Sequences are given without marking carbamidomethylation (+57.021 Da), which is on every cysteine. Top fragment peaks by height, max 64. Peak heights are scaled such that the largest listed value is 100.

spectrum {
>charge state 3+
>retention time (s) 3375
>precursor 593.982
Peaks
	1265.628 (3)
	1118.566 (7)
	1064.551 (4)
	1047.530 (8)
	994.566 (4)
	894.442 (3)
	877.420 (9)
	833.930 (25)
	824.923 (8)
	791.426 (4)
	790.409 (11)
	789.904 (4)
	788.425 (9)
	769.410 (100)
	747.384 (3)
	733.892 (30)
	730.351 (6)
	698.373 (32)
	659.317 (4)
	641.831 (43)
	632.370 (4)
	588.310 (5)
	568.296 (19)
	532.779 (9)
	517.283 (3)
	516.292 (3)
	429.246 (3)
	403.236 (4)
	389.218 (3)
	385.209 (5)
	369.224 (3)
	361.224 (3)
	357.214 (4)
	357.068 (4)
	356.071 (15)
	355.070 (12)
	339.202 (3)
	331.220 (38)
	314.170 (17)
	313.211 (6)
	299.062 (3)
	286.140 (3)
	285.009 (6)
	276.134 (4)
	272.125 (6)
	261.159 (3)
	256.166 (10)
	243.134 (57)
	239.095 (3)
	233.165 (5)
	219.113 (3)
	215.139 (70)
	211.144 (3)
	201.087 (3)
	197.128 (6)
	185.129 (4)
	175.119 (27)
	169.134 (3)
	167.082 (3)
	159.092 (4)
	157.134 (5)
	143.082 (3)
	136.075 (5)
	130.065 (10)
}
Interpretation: LEAALFAGLFATEDRR (confidence 99%)
Chemical formula: C80H126N22O24
Calculated mass: 1778.9315 Da
Share of listed intensity explained: 81%
Cleavages seen: 10 of 15
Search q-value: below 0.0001
Protein match: enoyl-CoA hydratase (echA, Q0RDG2)
Residues: 224-239
Measured neutral mass: 1778.924 Da
Ions assigned: 143.082 [internal AA]; 157.134 [internal AL-CO]; 175.119 [y1]; 185.129 [internal AL]; 201.087 [internal EA]; 215.139 [a2]; 219.113 [internal FA]; 233.165 [internal LF-CO]; 243.134 [b2]; 256.166 [internal AAL]; 261.159 [internal LF]; 272.125 [internal EAA]; 276.134 [internal FAG]; 313.211 [y2-H2O]; 314.170 [b3]; 331.220 [y2]; 357.214 [a4]; 385.209 [b4]; 389.218 [internal LFAG]; 403.236 [internal AALF]; 532.779 [y9++]; 568.296 [y10++]; 588.310 [prec-NH3+++]; 641.831 [y11++]; 659.317 [y5-NH3]; 698.373 [y12++]; 730.351 [y6-NH3]; 733.892 [y13++]; 769.410 [y14++]; 824.923 [y15-H2O++]; 833.930 [y15++]; 877.420 [y7-NH3]; 894.442 [y7]; 1047.530 [y9-NH3]; 1064.551 [y9]; 1118.566 [y10-NH3]; 1265.628 [y11-NH3]

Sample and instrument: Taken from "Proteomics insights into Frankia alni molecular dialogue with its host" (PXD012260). Sample organism: Frankia alni ACN14a. Experimental condition: strain: ACN14a. Proteolysis was carried out with trypsin. The mass spectrometer was Q Exactive.